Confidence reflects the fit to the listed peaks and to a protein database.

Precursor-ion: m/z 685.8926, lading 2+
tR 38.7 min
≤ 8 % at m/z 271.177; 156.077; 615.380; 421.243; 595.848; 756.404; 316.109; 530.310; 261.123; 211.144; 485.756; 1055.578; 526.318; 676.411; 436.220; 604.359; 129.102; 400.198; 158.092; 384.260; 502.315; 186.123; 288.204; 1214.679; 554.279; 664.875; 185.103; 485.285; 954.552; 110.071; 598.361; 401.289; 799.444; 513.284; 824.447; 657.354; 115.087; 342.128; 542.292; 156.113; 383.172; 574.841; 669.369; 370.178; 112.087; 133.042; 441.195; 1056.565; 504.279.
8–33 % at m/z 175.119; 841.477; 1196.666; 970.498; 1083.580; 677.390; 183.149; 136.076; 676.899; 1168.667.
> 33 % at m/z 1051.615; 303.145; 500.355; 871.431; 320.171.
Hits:
- YRPIPEDVLLR (confidence 99%)
Monoisotopic mass: 1369.7718 Da
Mass error: -0.8 ppm
Bond coverage: 9 of 10
Measured neutral mass: 1369.771 Da
Order taken from the database: P5-E6
Fragment ions: 112.087 (imm(R-NH3)); 136.076 (imm(Y)); 158.092 (y1-NH3); 175.119 (y1); 183.149 (internal PI-CO); 211.144 (internal PI); 271.177 (y2-NH3); 288.204 (y2); 303.145 (b2-NH3); 320.171 (b2); 342.128 (internal PED); 384.260 (y3-NH3); 400.198 (b3-NH3); 401.289 (y3); 421.243 (y7^2); 436.220 (b7^2); 441.195 (internal PEDV); 485.756 (b8^2); 500.355 (y4); 502.315 (a4); 513.284 (b4-NH3); 526.318 (y9^2); 530.310 (b4); 542.292 (b9^2); 554.279 (internal PEDVL); 595.848 (y10-NH3^2); 598.361 (y5-NH3); 604.359 (y10^2); 615.380 (y5); 677.390 (p-NH3^2); 756.404 (b6); 824.447 (y7-NH3); 841.477 (y7); 871.431 (b7); 954.552 (y8); 970.498 (b8); 1051.615 (y9); 1083.580 (b9); 1168.667 (a10); 1196.666 (b10)

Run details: Conditions of this sample: run type: standard. Precursors were fragmented using HCD. Origin: chemical peptide synthesis.